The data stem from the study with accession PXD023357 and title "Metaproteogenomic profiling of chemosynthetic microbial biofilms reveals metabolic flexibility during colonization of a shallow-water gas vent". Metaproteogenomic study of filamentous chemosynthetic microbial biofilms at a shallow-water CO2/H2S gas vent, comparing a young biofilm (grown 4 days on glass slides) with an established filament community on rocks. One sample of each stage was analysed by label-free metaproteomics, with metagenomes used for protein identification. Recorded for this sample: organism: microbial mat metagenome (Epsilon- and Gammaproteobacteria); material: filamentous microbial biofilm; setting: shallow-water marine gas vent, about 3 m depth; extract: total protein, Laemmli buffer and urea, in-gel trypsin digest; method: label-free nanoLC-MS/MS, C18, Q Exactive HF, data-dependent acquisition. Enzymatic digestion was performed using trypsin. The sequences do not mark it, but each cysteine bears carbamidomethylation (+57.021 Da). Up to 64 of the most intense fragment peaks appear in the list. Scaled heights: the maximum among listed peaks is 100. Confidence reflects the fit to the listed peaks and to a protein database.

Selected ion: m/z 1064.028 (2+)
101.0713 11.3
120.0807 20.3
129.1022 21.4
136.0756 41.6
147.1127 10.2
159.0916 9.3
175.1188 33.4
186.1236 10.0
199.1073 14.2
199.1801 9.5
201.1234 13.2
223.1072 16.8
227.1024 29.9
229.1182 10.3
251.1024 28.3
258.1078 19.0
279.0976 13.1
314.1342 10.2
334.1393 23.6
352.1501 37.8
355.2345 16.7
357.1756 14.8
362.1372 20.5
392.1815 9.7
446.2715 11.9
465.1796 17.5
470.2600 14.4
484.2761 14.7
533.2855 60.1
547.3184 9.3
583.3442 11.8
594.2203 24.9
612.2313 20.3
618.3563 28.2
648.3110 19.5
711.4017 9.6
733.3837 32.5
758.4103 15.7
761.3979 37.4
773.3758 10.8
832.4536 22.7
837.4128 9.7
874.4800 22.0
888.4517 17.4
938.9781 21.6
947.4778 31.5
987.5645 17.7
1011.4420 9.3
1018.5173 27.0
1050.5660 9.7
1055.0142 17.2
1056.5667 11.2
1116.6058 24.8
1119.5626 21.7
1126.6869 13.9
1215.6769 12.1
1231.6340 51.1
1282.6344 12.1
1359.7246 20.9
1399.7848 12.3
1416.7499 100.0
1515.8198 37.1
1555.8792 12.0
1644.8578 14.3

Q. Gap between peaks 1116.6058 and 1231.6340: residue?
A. A gap of 115.0282 fits aspartate (D), residue mass 115.0269.

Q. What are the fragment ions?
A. [(175.1188, "y1"), (533.2855, "y4"), (648.3110, "y5"), (761.3979, "y6"), (874.4800, "y7"), (987.5645, "y8"), (1116.6058, "y9"), (1231.6340, "y10"), (1359.7246, "y11"), (1416.7499, "y12"), (1515.8198, "y13"), (758.4103, "y13^2"), (1644.8578, "y14"), (888.4517, "y15^2"), (938.9781, "y16^2"), (251.1024, "b2"), (352.1501, "b3"), (612.2313, "b5"), (1011.4420, "b9"), (334.1393, "b3-H2O"), (465.1796, "b4-H2O"), (594.2203, "b5-H2O"), (223.1072, "a2"), (1055.0142, "precursor-H2O^2"), (186.1236, "int GK"), (201.1234, "int EV-CO"), (229.1182, "int EV"), (362.1372, "int TME"), (136.0756, "Y immonium")]

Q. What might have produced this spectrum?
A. SYTMEVGKDELILDLMNR
Assignment confidence: very high

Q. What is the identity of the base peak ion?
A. That's y12 at m/z 1416.7499, in other words the last 12 residues (GKDELILDLMNR), charge 1+.